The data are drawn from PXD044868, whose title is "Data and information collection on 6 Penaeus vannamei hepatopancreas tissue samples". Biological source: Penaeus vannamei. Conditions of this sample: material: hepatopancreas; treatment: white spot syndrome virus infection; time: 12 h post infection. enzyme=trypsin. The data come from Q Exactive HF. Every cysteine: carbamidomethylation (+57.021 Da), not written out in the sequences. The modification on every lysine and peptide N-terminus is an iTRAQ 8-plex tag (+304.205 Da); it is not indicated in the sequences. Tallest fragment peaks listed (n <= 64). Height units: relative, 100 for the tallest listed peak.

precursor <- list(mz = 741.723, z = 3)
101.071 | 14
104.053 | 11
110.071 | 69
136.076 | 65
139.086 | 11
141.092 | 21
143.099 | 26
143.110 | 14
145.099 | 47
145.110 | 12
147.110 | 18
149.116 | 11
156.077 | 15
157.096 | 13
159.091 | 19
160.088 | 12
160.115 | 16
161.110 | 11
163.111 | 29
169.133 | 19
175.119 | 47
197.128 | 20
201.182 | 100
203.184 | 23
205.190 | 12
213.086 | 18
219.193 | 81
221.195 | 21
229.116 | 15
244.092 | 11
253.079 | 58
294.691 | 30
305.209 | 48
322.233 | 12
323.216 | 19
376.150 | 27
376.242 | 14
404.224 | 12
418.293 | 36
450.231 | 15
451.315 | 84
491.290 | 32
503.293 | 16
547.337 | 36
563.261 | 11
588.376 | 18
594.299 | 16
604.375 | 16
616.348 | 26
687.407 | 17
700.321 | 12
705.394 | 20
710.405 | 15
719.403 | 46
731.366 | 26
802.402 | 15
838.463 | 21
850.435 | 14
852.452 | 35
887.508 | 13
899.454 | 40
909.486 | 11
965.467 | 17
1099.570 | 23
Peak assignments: y1 +R at 175.119 | y4 +SAA at 404.224 | y5 +V at 503.293 | y7 +AL at 687.407 | y9 +EA at 887.508 | y11 +PD at 1099.570 | b1 +L at 418.293 | b2 +E at 547.337 | b3 +Y at 710.405 | b4 +Q at 838.463 | b5 +A at 909.486 | imm(Q) at 101.071 | imm(Y) at 136.076
Assignment: LEYQAQSPDEAALVSAAR
Estimated confidence: confident
Alternative assignments: none
PTMs: only the fixed ones
Formula: C89[13C]7H155N26[15N]O33
Bond coverage: 11 of 17
Source protein: Phospholipid-transporting ATPase (C7M84_004527, A0A3R7T1R5)
Species: Penaeus vannamei